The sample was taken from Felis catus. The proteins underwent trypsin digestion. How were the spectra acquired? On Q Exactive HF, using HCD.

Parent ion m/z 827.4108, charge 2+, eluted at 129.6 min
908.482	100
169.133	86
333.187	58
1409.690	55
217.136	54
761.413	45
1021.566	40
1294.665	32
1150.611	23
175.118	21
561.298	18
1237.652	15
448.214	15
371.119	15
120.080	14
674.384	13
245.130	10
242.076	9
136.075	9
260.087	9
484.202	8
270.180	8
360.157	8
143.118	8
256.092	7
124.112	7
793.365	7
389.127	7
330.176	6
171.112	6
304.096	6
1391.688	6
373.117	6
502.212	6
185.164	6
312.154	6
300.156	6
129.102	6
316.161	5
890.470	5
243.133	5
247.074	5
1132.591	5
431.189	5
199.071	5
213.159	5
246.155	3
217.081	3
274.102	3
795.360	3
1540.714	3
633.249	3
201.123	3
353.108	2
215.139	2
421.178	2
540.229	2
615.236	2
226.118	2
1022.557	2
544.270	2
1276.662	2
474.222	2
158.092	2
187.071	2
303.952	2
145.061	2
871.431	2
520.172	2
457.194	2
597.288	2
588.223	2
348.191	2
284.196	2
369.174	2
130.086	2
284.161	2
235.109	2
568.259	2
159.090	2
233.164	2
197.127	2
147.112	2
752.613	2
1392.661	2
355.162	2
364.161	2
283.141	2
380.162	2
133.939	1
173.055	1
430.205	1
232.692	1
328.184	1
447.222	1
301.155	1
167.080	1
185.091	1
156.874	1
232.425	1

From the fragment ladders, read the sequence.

The 2+ precursor at m/z 827.4108 corresponds to a neutral mass of 1652.807 Da.

Take water plus a proton (19.018) as the start and read the y series from the C-terminus:
y1 175.118: +156.100 = R
y2 246.155: +71.037 = A
y3 333.187: +87.032 = S
y4 448.214: +115.027 = D
y5 561.298: +113.084 = L/I
y6 674.384: +113.086 = L/I
y7 761.413: +87.029 = S
y8 908.482: +147.069 = F
y9 1021.566: +113.084 = L/I
y10 1150.611: +129.045 = E
y11 1237.652: +87.041 = S
y12 1294.665: +57.013 = G
y13 1409.690: +115.025 = D
y14 1540.714: +131.024 = M
The last y ion falls 113.10 short of MH+, which corresponds to L/I

Series: b; read from: N-terminus; start: a proton (1.007):
b2 245.130: +244.123 = possibly F + P, or L/I + M (order not shown)
b3 360.157: +115.027 = D
b? 633.249: +273.092 = possibly S + W (order not shown)

The peptide comes out as LMDGSEIFSLLDSAR, calculated mass 1652.808 Da. Caveat: nothing in these steps tells L from I.

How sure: 99%
Peak labels:
  175.12 y(1)
  246.16 y(2)
  333.19 y(3)
  448.21 y(4)
  561.30 y(5)
  674.38 y(6)
  761.41 y(7)
  908.48 y(8)
  1021.57 y(9)
  1150.61 y(10)
  1237.65 y(11)
  1294.67 y(12)
  1409.69 y(13)
  1540.71 y(14)
  245.13 b(2)
  360.16 b(3)
  633.25 b(6)
  158.09 y(1)-NH3
  316.16 y(3)-NH3
  430.21 y(4)-H2O
  431.19 y(4)-NH3
  544.27 y(5)-NH3
  890.47 y(8)-H2O
  1132.59 y(10)-H2O
  1276.66 y(12)-H2O
  1391.69 y(13)-H2O
  1392.66 y(13)-NH3
  615.24 b(6)-H2O
  217.14 a(2)
  145.06 internal-GS
  173.06 internal-DG
  199.07 internal-SE-H2O
  201.12 internal-SL
  215.14 internal-EI-CO
  217.08 internal-SE
  235.11 internal-FS
  242.08 internal-DGS-H2O
  243.13 internal-EI
  247.07 internal-MD
  256.09 internal-GSE-H2O
  260.09 internal-DGS
  274.10 internal-GSE
  304.10 internal-MDG
  348.19 internal-IFS
  389.13 internal-DGSE
  120.08 F immonium